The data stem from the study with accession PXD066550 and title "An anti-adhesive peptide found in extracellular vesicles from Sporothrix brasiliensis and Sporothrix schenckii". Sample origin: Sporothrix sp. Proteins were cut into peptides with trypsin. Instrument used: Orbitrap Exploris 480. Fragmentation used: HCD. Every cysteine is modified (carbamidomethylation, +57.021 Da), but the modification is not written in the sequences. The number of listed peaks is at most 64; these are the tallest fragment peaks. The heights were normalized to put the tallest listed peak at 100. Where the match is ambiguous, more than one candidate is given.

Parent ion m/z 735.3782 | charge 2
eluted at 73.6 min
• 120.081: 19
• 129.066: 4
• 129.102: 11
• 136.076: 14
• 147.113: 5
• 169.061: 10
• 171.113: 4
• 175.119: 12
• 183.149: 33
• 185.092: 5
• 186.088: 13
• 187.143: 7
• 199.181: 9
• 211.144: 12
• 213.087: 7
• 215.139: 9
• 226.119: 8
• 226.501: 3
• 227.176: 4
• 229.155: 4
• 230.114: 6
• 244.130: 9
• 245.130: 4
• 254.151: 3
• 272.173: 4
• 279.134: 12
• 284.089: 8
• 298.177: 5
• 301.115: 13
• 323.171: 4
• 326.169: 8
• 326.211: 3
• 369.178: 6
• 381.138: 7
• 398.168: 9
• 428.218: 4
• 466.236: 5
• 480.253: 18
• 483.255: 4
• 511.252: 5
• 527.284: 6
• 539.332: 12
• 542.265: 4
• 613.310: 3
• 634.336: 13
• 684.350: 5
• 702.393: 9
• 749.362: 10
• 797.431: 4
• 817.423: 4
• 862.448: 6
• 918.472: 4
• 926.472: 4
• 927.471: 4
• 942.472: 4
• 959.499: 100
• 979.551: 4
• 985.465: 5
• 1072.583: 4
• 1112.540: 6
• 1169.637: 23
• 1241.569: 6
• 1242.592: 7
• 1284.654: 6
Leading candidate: GQDPIPLDTMNLR
P(correct): 0.99
Modified residues: none; Chemical formula: C62H104N18O21S; Calculated mass: 1468.7344 Da; Intensity explained: 57%; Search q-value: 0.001; Observed mass: 1468.742 Da; Order not shown by the fragments: G1-Q2, T9-L12
Fragment assignments: y8 959.499 | int. PI-CO 183.149 | y10 1169.637 | y8(2+) 480.253 | b3 301.115 | y5 634.336 | b2 186.088 | int. PI 211.144 | y1 175.119 | y6 749.362 | b2-NH3 169.061 | b4 398.168 | int. DPI 326.169 | b3-NH3 284.089 | b4-NH3 381.138 | int. DP 213.087 | y7 862.448 | y11 1284.654 | b5 511.252 | int. DP-CO 185.092 | y8-NH3 942.472 | a5 483.255 | y9 1072.583